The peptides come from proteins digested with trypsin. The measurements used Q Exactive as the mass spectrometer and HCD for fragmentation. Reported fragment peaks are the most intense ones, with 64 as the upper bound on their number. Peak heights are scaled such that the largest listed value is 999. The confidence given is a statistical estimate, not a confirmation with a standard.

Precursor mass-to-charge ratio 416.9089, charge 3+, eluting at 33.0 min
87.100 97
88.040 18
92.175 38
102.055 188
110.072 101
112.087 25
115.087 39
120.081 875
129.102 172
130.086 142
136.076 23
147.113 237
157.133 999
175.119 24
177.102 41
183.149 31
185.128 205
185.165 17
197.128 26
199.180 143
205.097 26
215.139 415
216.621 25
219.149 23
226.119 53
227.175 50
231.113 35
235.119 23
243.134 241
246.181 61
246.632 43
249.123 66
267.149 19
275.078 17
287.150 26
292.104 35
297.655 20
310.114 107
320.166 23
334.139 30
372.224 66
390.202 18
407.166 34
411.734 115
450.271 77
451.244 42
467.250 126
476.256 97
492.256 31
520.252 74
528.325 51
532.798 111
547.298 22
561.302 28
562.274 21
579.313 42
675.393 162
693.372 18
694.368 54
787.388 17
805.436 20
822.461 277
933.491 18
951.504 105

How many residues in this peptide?
Length: 10 residues.

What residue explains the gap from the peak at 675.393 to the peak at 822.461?
With a residue mass of 147.068, phenylalanine (F) matches the gap of 147.068.

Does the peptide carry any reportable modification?
No, none.

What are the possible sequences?
#1 ALLEFFRPQK	0.99

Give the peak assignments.
102.055 = Imm-E | 112.087 = Imm-R-NH3 | 120.081 = Imm-F | 129.102 = y1-H2O | 130.086 = y1-NH3 | 147.113 = y1 | 157.133 = a2 | 185.128 = b2 | 199.180 = internal-LL-CO | 215.139 = internal-LE-CO | 226.119 = internal-PQ | 227.175 = internal-LL | 243.134 = internal-LE | 372.224 = y3 | 390.202 = internal-LEF | 411.734 = y6++ | 451.244 = internal-FFR | 467.250 = y7-H2O++ | 476.256 = y7++ | 528.325 = y4 | 532.798 = y8++ | 675.393 = y5 | 805.436 = y6-NH3 | 822.461 = y6 | 933.491 = y7-H2O | 951.504 = y7
Looks chimeric with: DGHPLFEGFVK, charge 3, m/z 415.88; its peaks: 246.181 = y2 | 310.114 = b3 | 407.166 = b4 | 450.271 = y4 | 520.252 = b5 | 579.313 = y5